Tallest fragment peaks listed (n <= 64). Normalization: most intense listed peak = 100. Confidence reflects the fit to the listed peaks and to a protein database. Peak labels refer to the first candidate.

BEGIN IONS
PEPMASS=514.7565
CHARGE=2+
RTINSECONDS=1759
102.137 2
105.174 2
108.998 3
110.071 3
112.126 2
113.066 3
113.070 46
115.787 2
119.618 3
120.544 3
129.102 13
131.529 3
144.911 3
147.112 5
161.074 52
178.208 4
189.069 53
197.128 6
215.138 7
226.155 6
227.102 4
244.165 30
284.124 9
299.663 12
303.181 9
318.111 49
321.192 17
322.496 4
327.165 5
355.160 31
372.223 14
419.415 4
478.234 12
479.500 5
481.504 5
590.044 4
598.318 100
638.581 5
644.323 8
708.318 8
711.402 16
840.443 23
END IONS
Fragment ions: 147.11 = y1 +K | 244.17 = y2 +P | 372.22 = y4 +GA | 598.32 = y6 +PE | 299.66 = y6²⁺ | 711.40 = y7 +I | 840.44 = y8 +E | 189.07 = b2 +GM | 318.11 = b3 +E | 129.10 = y1-H2O | 226.16 = y2-H2O | 161.07 = a2 | 227.10 = internal PE | 284.12 = internal PEG | 355.16 = internal PEGA
Potential peptides:
- GMEIPEGAPK [99%]
Modifications: none
Mass error: -2.3 ppm
Explained intensity: 70%
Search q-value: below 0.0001
Protein's organism: Flavobacterium johnsoniae
Observed mass: 1027.498 Da

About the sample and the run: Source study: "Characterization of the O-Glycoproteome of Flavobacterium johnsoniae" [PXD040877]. The origin of the sample is Flavobacterium johnsoniae UW101. Sample details: strain: UW101; extract: SDS-PAGE gel bands, trypsin digest. The digesting enzyme was trypsin. The experiment used Orbitrap Fusion Lumos as its mass spectrometer.